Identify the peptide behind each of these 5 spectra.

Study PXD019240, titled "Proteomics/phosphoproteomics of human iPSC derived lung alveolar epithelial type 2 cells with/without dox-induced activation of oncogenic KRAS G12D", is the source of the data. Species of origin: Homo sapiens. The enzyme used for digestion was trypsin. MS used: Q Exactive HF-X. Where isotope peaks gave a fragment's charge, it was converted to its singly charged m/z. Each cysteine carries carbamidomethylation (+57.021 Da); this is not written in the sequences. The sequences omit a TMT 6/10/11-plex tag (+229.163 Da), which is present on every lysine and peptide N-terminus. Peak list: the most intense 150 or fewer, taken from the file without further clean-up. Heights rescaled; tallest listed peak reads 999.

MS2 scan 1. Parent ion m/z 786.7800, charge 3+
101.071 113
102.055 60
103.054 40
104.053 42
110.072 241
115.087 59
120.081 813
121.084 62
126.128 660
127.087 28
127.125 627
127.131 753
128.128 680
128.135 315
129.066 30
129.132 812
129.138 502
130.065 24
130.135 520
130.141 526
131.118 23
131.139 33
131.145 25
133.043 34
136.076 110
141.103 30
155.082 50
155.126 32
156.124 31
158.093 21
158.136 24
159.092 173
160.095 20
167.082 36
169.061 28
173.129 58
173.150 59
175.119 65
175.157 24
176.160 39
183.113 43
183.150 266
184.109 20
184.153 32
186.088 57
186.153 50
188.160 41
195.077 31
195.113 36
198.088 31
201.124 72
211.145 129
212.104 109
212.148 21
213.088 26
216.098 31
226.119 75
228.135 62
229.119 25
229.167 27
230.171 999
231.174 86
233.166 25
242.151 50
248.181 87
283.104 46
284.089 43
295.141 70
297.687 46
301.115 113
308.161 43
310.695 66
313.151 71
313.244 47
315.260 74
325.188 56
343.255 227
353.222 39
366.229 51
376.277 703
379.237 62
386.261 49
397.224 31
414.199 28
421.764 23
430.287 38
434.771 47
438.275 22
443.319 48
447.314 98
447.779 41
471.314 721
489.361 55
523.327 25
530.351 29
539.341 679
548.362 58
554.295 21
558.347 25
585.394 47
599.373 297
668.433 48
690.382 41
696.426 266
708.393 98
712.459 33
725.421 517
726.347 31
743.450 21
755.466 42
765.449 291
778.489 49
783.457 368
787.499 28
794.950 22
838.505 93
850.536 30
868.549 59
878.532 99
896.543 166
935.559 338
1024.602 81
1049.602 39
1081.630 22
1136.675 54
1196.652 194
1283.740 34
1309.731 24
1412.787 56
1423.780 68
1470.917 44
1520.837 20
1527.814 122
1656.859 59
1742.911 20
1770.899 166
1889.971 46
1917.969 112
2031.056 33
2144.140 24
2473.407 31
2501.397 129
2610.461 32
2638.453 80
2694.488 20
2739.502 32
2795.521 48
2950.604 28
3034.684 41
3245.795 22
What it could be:
- IQPQSLQGDLNPLWYK (very high)
Elemental formula: C104[13C]8H174N24[15N]2O29
Explained peaks: cleaved tag 230.171; tag reporter 129.132; tag reporter 127.131; b2 471.314; y1 376.277; tag reporter 128.128; y2 539.341; tag reporter 126.128; tag reporter 127.125; tag reporter 130.141; tag reporter 130.135; y3 725.421; tag reporter 129.138; b5 783.457; y5 935.559; tag reporter 128.135; b5-H2O 765.449; int PL-CO 183.150; b4 696.426; b1 343.255; b9 1196.652; imm(W) 159.092; b6 896.543; int PL 211.145; imm(Q) 101.071; int QGD 301.115; imm(Y) 136.076; int NP 212.104; b6-H2O 878.532; y3-NH3 708.393; y4 838.505; cleaved tag M+1 231.174; b7 1024.602; int QP 226.119; a1 315.260; int SL 201.124; int PQS 313.151; int PQS-H2O 295.141; b11 1423.780; int LN 228.135; a6 868.549; int SL-CO 173.129; int QG 186.088; int LNP 325.188; int LQ 242.151; a2 443.319; a4 668.433; int SL-H2O 183.113; a5 755.466; y6 1049.602; tag reporter 131.139; int PL-CO M+1 184.153; int QS 216.098; int QS-H2O 198.088; int PLW 397.224; int LQGD 414.199; tag reporter 131.145; int DL 229.119; b10 1309.731; b8 1081.630; int LNPL 438.275; int PL M+1 212.148; int PQSLQ 554.295; int QG-CO 158.093; b12 1520.837; imm(W) M+1 160.095; int NP-CO 184.109

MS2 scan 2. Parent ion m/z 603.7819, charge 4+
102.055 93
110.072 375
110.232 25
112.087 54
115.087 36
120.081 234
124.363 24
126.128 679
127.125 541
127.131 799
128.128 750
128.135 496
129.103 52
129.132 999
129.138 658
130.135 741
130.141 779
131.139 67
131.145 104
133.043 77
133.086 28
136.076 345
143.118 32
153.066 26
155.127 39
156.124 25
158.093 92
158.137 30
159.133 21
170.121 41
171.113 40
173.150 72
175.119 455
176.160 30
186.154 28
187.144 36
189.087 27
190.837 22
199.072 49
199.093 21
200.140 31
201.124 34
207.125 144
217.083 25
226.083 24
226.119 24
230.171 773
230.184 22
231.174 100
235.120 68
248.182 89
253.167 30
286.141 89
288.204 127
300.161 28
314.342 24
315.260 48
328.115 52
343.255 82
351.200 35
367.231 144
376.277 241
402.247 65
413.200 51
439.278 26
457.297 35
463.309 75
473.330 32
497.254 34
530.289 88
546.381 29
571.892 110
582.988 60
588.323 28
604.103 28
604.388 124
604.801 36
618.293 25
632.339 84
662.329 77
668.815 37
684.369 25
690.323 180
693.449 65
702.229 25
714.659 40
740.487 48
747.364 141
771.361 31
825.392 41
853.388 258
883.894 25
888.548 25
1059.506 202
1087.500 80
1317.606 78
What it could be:
- HYCYPHFTCAVDTENIR (very high)
Elemental formula: C103[13C]4H155N28[15N]O31S2
Explained peaks: tag reporter 129.132; tag reporter 127.131; tag reporter 130.141; cleaved tag 230.171; tag reporter 128.128; tag reporter 130.135; tag reporter 126.128; tag reporter 129.138; tag reporter 127.125; tag reporter 128.135; y1 175.119; imm(H) 110.072; imm(Y) 136.076; b4 853.388; imm(F) 120.081; a6 1059.506; b3 690.323; int PH-CO 207.125; b1 367.231; y6 747.364; y2 288.204; tag reporter 131.145; cleaved tag M+1 231.174; imm(E) 102.055; y1-NH3 158.093; int AVD 286.141; b2 530.289; y5 632.339; b6 1087.500; b8-H2O 1317.606; imm(C(cam)) 133.043; a3 662.329; int PH 235.120; tag reporter 131.139; y3 402.247; imm(R-NH3) 112.087; int DT-H2O 199.072; a4 825.392; int AV 171.113; int AV-CO 143.118; y13-H2O^2 771.361; int DT-CO 189.087; int DT 217.083

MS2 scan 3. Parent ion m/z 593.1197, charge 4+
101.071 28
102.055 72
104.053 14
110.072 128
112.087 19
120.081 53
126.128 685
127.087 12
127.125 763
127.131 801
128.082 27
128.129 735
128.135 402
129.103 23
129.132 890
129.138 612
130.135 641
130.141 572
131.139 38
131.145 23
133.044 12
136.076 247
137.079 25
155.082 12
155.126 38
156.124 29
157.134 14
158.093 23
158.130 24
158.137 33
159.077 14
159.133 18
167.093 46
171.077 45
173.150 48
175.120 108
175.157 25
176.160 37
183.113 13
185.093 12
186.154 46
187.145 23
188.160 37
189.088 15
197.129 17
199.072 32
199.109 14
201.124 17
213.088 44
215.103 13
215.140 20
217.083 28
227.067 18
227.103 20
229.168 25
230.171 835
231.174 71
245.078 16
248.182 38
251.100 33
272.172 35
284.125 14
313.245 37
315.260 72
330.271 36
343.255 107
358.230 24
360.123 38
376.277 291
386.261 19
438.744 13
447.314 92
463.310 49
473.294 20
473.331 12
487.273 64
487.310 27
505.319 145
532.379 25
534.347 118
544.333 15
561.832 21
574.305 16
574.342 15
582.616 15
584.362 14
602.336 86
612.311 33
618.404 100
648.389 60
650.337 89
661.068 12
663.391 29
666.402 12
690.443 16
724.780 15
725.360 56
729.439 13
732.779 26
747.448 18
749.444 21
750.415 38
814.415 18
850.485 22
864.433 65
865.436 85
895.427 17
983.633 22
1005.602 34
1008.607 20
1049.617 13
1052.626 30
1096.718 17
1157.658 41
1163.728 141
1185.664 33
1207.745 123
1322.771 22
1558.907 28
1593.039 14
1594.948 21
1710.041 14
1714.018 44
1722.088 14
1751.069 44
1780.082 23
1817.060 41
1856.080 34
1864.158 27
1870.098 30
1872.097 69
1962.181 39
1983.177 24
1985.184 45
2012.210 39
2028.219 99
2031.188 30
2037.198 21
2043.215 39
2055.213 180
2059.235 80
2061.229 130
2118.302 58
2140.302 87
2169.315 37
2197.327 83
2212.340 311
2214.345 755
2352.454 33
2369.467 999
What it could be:
- IYLAKDKTTGQSK (high)
Elemental formula: C96[13C]16H189N21[15N]4O29
Explained peaks: p 2369.467; tag reporter 129.132; cleaved tag 230.171; tag reporter 127.131; tag reporter 127.125; tag reporter 128.129; tag reporter 126.128; tag reporter 130.135; tag reporter 129.138; tag reporter 130.141; tag reporter 128.135; y1 376.277; imm(Y) 136.076; y7 1207.745; b1 343.255; a1 315.260; cleaved tag M+1 231.174; y4 648.389; y2 463.310; y10 1751.069; tag reporter 131.139; y12-NH3^2 1005.602; imm(Q) 101.071; y11 1864.158; imm(Y) M+1 137.079; tag reporter 131.145; y6 850.485; y8 1322.771; y5 749.444; b4 690.443; y3-NH3 574.342; y10^3 584.362; b9 1722.088

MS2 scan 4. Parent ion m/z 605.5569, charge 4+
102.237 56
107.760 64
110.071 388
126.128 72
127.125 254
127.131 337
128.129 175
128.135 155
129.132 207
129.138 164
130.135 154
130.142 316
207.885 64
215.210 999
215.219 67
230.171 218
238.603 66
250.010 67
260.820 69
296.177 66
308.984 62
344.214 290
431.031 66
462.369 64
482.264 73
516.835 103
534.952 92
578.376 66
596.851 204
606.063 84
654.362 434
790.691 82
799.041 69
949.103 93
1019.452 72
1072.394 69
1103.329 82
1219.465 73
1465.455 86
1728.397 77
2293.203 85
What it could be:
- NPCTDGTHDCNKNAK (high)
Elemental formula: C90[13C]12H166N27[15N]3O33S2
Explained peaks: y7^2 654.362; imm(H) 110.071; tag reporter 127.131; tag reporter 130.142; b1 344.214; tag reporter 127.125; cleaved tag 230.171; tag reporter 129.132; y6^2 596.851; tag reporter 128.129; tag reporter 129.138; tag reporter 128.135; tag reporter 130.135; y5^2 516.835; y10^3 534.952; y8^3 482.264; tag reporter 126.128

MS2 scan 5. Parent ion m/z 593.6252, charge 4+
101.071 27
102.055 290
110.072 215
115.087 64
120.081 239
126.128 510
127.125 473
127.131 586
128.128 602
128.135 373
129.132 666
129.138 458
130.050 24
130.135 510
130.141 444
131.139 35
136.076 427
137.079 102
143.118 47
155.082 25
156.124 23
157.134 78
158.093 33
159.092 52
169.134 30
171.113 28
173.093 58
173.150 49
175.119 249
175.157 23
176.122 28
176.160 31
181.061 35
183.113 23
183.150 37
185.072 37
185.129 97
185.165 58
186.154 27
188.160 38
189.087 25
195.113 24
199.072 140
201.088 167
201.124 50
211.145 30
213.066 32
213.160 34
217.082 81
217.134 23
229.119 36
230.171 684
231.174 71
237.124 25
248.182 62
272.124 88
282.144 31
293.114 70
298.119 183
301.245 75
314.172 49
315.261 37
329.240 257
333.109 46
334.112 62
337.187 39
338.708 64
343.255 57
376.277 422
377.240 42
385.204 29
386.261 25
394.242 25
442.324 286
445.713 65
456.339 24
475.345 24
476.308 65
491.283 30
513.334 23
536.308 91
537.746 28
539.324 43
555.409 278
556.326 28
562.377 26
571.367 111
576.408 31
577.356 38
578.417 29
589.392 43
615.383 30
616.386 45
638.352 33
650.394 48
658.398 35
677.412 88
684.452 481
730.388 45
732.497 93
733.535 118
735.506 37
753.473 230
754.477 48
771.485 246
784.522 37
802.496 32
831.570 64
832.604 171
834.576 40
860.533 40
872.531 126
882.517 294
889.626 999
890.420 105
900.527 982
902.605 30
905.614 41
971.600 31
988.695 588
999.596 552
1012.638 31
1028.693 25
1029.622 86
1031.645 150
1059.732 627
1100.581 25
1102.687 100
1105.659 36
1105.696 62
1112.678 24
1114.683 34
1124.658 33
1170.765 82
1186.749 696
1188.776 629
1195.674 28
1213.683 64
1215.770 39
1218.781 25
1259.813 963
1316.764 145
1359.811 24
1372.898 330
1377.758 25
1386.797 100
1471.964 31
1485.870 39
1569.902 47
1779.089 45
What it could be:
- VILESEVIAEAVGVKK (very high)
Elemental formula: C100[13C]12H194N21[15N]3O30
Explained peaks: y4 889.626; b6 900.527; y8 1259.813; cleaved tag 230.171; tag reporter 129.132; y7 1188.776; y6 1059.732; tag reporter 128.128; y5 988.695; tag reporter 127.131; b7 999.596; tag reporter 130.135; tag reporter 126.128; b4 684.452; tag reporter 127.125; tag reporter 129.138; tag reporter 130.141; y1 376.277; tag reporter 128.135; y9 1372.898; b6-H2O 882.517; imm(E) 102.055; b2 442.324; b3 555.409; b1 329.240; b5 771.485; b5-H2O 753.473; y3 832.604; int AE 201.088; int ES-H2O 199.072; a6 872.531; y2 733.535; int IA 185.129; int AEA 272.124; y7-H2O 1170.765; int ES 217.082; int IA-CO 157.134; a1 301.245; cleaved tag M+1 231.174; int AE-CO 173.093; int VI-CO 185.165; int EV-CO 201.124; int IAE 314.172; b5-H2O M+1 754.477; int AV-CO 143.118; int EV 229.119; tag reporter 131.139; int VI 213.160; a7 971.600; y10 1471.964; int AV 171.113; int ES-CO 189.087; b8 1112.678